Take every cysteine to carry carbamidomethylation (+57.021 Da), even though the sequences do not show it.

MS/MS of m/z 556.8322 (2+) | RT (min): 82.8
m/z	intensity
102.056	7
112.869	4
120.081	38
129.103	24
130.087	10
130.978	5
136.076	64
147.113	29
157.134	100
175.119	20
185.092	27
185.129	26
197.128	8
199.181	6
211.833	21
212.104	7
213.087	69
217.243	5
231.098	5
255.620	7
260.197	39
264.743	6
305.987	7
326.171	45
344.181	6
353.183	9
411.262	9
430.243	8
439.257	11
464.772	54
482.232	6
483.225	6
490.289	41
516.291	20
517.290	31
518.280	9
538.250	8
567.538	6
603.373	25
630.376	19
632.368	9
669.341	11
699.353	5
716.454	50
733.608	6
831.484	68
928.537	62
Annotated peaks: y(1) (147.113), y(2) (260.197), y(4) (490.289), y(5) (603.373), y(6) (716.454), y(7) (831.484), y(8) (928.537), y(8)(2+) (464.772), b(2) (185.129), y(1)-H2O (129.103), y(1)-NH3 (130.087), a(2) (157.134), int PD-CO (185.092), int PD (213.087), int TE (231.098), int IPD (326.171), int ITE (344.181), int IPDL (439.257), imm(E) (102.056)
Peptide call: AIPDLITELK
Est. probability: 0.99
Elemental formula: C51H89N11O16 | Error: +0.9 ppm | Share of listed intensity explained: 66% | Bond coverage: 7 of 9 | Source protein: ABC-type transport system, aminoacid-family extracellular solute-binding protein (CD630_07500, Q189U7) | Species: Clostridioides difficile | Neutral mass: 1111.650 Da | Order not shown by the fragments: A1-I2, T7-E8

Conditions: The biological material was derived from Clostridioides difficile 630. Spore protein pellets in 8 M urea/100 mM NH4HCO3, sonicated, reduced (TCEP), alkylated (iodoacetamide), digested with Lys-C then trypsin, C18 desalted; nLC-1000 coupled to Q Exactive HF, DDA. Enzyme: trypsin. Mass spectrometer: Q Exactive HF. Fragmentation method: HCD.